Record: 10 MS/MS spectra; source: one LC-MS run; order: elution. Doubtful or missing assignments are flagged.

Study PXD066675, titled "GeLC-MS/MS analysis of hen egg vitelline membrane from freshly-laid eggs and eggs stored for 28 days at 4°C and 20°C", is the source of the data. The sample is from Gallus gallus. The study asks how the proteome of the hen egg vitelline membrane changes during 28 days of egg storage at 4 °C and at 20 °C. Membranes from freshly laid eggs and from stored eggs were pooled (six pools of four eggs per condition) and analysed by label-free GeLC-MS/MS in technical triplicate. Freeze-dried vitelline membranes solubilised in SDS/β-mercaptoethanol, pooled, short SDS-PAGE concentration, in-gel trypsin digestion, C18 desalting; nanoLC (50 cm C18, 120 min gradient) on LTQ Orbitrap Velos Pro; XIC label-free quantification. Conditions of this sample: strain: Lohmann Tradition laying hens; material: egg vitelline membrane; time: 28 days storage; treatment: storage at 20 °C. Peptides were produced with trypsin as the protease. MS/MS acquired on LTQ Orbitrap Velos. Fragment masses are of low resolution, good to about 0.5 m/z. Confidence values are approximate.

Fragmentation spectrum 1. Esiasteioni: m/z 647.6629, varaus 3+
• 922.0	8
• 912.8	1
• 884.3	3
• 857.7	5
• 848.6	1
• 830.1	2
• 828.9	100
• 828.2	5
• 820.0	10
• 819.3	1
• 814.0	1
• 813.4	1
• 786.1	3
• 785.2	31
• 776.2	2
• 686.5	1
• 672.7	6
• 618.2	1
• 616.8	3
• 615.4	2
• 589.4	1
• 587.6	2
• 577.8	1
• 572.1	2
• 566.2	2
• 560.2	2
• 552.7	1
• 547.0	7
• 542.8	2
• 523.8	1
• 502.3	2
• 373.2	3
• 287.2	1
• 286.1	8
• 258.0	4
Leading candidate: (+57.02)-VESPQGLRDDTALNNVR
P(correct): 45%
Alternative assignments: VE(+57.02)SPQGLRDDTALNNVR - 25%
What each peak is (best match):
a2: 258.0
b2: 286.1
b3: 373.2
y10 2+: 587.6
y5: 615.4
y12 2+: 672.7
y14 2+: 785.2
y15 2+: 828.9

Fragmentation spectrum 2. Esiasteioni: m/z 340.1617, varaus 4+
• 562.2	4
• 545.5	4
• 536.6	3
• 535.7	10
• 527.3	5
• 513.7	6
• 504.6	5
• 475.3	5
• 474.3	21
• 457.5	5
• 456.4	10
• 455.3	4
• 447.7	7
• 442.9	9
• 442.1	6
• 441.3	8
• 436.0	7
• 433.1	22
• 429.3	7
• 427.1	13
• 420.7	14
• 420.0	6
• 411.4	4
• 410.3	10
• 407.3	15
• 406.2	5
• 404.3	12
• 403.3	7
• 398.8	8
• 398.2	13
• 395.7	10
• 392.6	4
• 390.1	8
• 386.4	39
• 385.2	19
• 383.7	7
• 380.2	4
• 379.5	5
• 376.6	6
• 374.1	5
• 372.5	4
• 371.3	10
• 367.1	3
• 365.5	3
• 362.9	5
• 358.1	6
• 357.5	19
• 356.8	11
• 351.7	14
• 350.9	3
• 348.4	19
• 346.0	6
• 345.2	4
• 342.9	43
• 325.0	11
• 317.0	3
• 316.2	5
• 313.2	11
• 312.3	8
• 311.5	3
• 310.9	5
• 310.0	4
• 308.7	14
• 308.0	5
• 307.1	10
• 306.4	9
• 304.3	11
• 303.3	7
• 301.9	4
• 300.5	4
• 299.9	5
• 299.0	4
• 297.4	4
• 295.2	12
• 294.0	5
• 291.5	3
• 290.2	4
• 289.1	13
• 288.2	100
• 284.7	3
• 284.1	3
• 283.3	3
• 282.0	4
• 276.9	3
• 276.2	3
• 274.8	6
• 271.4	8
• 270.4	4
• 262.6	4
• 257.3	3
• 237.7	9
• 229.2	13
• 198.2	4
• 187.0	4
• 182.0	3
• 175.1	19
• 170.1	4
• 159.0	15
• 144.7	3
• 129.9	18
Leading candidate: C(+57.02)KGTDVQAWIR with an aluminium ion in place of three protons (+23.958 Da); the site is not settled
P(correct): 90%
Organism: Gallus gallus
What each peak is:
imm. W: 159.0
y1: 175.1
y2: 288.2
b6 2+: 342.9
y6 2+: 386.4
b7 2+: 407.3
b8 2+: 442.9
y3: 474.3
y3 isotope: 475.3
b9 2+ or y9 2+: 535.7

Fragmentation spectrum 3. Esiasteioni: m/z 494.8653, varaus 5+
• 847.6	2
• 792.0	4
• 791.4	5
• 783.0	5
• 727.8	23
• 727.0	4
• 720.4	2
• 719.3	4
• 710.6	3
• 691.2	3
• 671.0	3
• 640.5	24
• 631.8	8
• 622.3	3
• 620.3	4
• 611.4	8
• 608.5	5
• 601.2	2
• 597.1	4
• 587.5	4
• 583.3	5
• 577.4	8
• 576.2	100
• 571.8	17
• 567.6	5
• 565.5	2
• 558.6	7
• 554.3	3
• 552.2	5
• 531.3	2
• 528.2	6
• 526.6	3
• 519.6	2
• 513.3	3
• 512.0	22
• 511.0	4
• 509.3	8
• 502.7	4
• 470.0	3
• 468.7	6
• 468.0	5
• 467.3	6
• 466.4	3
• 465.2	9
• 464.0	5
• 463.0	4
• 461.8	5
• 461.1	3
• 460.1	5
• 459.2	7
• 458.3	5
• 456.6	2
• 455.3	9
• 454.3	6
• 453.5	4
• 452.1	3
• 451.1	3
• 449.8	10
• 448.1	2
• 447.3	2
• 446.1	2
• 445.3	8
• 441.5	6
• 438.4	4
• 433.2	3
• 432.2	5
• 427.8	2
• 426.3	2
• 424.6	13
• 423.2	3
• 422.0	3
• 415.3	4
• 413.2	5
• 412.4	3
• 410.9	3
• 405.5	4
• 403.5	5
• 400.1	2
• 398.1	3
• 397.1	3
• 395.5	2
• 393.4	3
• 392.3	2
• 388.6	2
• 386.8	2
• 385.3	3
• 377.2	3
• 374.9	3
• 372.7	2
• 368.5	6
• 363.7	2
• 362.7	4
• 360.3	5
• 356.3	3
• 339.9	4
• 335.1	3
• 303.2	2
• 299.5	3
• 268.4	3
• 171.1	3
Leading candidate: AVAGSHPVAVQC(+57.02)QE(+14.02)AQLVVTVHR
P(correct): 80%
What each peak is:
b2: 171.1
y9 2+ or y4: 512.0
y5: 611.4
b7: 620.3
y12 2+: 727.8

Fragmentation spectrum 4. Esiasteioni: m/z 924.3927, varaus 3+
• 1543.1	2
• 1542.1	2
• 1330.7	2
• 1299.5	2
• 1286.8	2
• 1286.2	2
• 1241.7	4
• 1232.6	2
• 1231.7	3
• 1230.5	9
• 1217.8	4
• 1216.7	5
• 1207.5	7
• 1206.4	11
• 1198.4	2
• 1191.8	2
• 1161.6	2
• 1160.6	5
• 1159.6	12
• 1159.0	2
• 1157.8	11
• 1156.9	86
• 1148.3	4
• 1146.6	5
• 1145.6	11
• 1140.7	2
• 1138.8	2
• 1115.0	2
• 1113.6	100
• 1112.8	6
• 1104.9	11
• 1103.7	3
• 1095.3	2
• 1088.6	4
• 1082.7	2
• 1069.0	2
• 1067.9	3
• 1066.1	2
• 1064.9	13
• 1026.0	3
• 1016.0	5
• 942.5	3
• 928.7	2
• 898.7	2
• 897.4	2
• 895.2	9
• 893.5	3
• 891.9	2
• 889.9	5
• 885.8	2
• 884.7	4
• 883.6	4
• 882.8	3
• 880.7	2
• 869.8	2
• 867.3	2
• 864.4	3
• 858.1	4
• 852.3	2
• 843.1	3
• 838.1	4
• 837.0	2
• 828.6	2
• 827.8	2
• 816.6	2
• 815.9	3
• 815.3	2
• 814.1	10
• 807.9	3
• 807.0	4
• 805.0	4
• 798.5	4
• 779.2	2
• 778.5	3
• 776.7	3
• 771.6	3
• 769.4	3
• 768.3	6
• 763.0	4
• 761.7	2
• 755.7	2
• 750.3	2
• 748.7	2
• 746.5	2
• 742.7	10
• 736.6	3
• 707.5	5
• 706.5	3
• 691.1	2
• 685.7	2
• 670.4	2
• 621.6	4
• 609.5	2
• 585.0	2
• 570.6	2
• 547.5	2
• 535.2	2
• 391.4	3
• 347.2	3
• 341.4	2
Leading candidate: no peptide assigned

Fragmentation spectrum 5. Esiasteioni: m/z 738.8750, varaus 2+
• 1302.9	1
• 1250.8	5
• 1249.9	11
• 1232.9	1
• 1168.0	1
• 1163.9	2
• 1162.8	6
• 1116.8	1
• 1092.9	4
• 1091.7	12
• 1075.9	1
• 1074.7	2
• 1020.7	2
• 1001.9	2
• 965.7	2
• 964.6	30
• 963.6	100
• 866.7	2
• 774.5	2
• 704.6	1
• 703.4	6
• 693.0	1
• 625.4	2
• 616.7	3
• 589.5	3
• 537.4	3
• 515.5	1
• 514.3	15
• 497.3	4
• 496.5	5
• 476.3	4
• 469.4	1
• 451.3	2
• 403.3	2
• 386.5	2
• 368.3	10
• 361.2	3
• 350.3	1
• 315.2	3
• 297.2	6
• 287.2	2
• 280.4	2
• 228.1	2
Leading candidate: (+57.02)-GLSAQPYNLDSVR
P(correct): 65%
What each peak is:
b2: 228.1
b3-H2O: 297.2
b3: 315.2
y3: 361.2
b4-H2O: 368.3
b4: 386.5
y4: 476.3
b5-H2O: 496.5
b5: 514.3
b5 isotope: 515.5
y9-H2O 2+: 537.4
y5: 589.5
y11 2+: 625.4
y6: 703.4
y6 isotope: 704.6
b7: 774.5
y7: 866.7
y8: 963.6
y8 isotope: 964.6
b9: 1001.9
y9-NH3: 1074.7
y9: 1091.7
y9 isotope: 1092.9
b10: 1116.8
y10: 1162.8
y10 isotope: 1163.9
y11: 1249.9
y11 isotope: 1250.8

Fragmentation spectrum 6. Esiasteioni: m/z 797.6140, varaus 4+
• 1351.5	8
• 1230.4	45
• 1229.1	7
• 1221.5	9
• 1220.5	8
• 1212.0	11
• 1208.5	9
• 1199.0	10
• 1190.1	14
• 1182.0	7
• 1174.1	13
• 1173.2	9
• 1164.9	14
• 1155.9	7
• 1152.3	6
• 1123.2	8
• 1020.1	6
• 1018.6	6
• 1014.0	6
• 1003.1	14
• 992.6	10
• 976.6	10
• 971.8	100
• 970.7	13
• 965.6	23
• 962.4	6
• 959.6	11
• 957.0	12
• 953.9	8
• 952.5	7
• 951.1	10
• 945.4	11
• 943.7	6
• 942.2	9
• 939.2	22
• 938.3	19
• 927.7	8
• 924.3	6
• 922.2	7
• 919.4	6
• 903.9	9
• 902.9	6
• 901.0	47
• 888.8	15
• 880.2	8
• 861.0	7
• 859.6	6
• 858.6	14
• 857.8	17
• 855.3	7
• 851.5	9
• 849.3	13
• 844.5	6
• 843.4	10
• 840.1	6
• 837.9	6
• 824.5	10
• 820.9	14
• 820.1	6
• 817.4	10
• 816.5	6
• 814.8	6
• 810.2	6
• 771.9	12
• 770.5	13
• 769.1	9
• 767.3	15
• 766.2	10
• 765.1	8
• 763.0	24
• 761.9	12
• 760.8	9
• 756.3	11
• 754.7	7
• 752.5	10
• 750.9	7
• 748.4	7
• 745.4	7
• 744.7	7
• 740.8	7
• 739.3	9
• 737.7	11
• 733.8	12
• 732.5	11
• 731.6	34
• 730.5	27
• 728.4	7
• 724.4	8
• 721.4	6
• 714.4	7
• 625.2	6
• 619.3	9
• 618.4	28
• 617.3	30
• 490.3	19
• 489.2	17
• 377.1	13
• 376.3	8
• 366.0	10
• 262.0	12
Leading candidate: FESNFNTQATNRNTDGSTDYGILQINSR, carrying an aluminium ion in place of three protons (+23.958 Da) at an undetermined site
P(correct): 90%
Organism: Gallus gallus
What each peak is:
y2: 262.0
y6 2+: 366.0
y3: 376.3
y4: 489.2
y5: 617.3
b5: 625.2
b6-H2O: 721.4
y13 2+: 724.4
y6: 730.5
b6: 739.3
b13 2+: 763.0
y22 3+: 817.4
y7: 843.4
y7 isotope: 844.5
b21 2+: 1173.2
b22-H2O 2+: 1220.5

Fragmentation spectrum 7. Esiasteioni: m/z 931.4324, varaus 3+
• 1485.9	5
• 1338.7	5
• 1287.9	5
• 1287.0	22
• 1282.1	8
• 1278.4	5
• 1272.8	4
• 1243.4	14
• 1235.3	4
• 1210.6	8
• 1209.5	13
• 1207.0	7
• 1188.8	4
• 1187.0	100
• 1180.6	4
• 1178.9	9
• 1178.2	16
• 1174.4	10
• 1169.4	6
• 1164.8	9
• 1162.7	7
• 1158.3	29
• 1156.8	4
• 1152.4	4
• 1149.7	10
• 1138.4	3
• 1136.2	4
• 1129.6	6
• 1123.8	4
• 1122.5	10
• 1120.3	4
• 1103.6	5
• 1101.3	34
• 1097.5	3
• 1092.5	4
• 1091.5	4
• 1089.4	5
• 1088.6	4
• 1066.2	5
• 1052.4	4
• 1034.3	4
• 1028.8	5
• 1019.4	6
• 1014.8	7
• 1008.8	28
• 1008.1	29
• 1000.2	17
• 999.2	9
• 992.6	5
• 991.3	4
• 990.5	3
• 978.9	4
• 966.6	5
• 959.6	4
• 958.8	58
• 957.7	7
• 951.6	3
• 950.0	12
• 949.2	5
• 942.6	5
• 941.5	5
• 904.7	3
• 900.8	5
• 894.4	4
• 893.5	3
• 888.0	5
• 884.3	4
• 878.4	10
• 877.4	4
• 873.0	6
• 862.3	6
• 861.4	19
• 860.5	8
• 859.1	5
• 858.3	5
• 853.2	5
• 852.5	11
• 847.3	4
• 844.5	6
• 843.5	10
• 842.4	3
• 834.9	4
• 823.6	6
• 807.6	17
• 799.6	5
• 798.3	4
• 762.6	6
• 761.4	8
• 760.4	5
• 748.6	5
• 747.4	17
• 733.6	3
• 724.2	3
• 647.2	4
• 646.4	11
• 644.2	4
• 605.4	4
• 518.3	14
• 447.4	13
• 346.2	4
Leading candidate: unknown

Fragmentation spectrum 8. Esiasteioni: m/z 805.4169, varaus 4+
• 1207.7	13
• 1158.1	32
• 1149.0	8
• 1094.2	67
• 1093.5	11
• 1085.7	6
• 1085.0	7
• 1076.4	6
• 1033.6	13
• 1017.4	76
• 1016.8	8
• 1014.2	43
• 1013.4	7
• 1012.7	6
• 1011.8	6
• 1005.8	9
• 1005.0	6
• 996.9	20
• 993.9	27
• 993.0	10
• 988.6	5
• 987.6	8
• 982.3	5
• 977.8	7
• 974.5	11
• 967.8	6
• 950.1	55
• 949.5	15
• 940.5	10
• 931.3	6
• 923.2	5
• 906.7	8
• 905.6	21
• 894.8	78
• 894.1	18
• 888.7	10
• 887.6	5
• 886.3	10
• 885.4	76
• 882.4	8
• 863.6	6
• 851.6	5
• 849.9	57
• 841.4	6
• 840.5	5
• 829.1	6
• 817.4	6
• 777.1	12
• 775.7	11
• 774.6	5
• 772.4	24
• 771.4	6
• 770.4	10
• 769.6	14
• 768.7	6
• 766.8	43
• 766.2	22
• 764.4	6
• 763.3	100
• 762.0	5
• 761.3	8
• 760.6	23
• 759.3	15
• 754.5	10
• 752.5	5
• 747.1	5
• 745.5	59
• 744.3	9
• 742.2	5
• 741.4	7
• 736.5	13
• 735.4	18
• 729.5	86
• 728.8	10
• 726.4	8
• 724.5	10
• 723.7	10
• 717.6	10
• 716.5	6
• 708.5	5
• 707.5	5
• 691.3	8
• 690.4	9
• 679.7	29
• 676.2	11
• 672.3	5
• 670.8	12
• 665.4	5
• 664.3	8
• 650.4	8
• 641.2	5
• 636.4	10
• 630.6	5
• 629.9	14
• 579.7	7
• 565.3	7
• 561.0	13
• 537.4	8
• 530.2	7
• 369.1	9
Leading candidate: AVAGSH(+15.99)PVAVQC(+57.02)QEAQLVVTVHRDLFGTGR
P(correct): 45%
Alternative assignments: AVAGSHP(+15.99)VAVQC(+57.02)QEAQLVVTVHRDLFGTGR - 20%
What each peak is (best match):
y5: 537.4
y11 2+: 629.9
b7: 636.4
y6: 650.4
y18 3+: 676.2
y12 2+: 679.7
b8: 735.4
b22 3+: 766.8
y20 3+: 772.4
y15 2+: 849.9
b17 2+: 882.4
y16 2+: 885.4
b10: 905.6
b10 isotope: 906.7
y17 2+: 949.5
b11: 1033.6
y19 2+: 1093.5

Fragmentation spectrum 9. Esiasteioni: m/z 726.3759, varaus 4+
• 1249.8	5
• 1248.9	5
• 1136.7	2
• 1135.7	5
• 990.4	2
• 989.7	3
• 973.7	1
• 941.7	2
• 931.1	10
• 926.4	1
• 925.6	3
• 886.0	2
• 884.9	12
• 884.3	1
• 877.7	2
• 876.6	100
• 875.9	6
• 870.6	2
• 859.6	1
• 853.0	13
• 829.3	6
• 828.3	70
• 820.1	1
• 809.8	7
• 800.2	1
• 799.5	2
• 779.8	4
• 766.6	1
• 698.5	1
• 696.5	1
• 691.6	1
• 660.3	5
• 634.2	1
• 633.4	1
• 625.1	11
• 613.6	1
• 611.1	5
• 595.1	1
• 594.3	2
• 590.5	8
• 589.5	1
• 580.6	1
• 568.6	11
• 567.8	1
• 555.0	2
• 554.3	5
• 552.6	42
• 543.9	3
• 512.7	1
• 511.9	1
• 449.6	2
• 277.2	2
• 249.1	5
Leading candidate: LYAEERYPILPEYLQC(+57.02)VK(+57.02)ELYR
P(correct): 55%
Alternative assignments: LYAEERYPILPEYLQC(+57.02)VKE(+57.02)LYR - 15%
What each peak is (best match):
b2: 277.2
y12 3+: 552.6
b9 2+: 568.6
b10 2+: 625.1
y15 3+: 660.3
y11 2+: 779.8
y18 3+: 809.8
y12 2+: 828.3
y13 2+: 884.9
b7: 925.6
b7 isotope: 926.4
b15-H2O 2+: 931.1
y15 2+: 989.7
b9: 1135.7
b9 isotope: 1136.7

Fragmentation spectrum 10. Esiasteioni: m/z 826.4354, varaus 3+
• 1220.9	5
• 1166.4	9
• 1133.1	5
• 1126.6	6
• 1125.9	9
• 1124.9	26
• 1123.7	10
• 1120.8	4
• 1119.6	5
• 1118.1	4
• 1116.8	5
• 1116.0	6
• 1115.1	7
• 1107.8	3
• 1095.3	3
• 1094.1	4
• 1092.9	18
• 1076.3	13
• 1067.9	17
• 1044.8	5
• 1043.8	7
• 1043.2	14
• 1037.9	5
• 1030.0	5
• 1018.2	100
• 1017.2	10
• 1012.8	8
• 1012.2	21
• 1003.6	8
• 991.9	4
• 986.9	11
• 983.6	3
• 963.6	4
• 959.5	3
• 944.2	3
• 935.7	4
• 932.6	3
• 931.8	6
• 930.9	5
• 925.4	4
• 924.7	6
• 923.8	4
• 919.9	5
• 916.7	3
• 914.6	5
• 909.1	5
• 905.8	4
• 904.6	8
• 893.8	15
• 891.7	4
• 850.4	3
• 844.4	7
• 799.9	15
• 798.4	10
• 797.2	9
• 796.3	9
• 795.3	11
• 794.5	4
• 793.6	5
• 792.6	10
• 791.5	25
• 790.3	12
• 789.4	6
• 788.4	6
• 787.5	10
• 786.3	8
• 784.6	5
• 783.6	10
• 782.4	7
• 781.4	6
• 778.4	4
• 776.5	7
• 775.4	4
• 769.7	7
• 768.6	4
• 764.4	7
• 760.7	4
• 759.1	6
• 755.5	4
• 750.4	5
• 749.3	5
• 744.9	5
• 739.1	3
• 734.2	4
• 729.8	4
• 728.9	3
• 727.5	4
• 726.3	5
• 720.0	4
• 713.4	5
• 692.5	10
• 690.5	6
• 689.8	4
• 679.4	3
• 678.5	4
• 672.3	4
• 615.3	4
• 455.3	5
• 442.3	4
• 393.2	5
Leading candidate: NVLQPSSVDSQTAM(+15.99)VLVN(+0.98)AIVFK
P(correct): 95%
Chemical formula: C109H181N27O36S
Theoretical neutral mass: 2476.2883 Da
Share of listed intensity explained: 25%
Cleavages seen: 10 of 22
Residues whose order the peaks leave open: N1-L3, P5-M14, N18-A19
What each peak is:
y3: 393.2
b4: 455.3
y6: 692.5
b15 2+: 787.5
y7: 791.5
y7 isotope: 792.6
b17 2+: 893.8
y8: 904.6
b19 2+: 986.9
y9: 1003.6
y19 2+: 1012.2
b20 2+: 1043.2
y20 2+: 1076.3
b21 2+: 1092.9
y21-H2O 2+: 1123.7
b22 2+: 1166.4